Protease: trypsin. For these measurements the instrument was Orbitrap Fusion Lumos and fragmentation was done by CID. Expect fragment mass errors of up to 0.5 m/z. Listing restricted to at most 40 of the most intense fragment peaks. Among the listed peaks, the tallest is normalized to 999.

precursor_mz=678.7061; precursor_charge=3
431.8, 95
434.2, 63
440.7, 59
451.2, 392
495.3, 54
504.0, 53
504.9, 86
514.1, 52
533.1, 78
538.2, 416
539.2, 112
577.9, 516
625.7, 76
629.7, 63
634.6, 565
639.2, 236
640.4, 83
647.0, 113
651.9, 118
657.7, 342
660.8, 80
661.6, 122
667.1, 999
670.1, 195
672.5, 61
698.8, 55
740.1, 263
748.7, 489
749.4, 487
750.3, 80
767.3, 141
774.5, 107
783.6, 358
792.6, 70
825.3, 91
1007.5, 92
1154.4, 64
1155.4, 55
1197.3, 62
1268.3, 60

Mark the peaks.
451.2	y1 +K(+304.21)
538.2	y2 +S
639.2	y3 +T
767.3	y4 +Q
440.7	y5(2+) +I
514.1	y6(2+) +M(+15.99)
657.7	y9(2+) +NTA
533.1	b2 +(+304.21)-EV
1007.5	b7
504.0	b7(2+)
1154.4	b8 +M(+15.99)
577.9	b8(2+)
634.6	b9(2+) +I
748.7	b11(2+) +QT
495.3	b7-H2O(2+)
539.2	y2+i
1155.4	b8+i

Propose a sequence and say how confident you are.
#1 (+304.21)-EVSTNTAM(+15.99)IQTSK(+304.21), probability 0.99

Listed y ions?
y1, y2, y3, y4, y5, y6 and y9.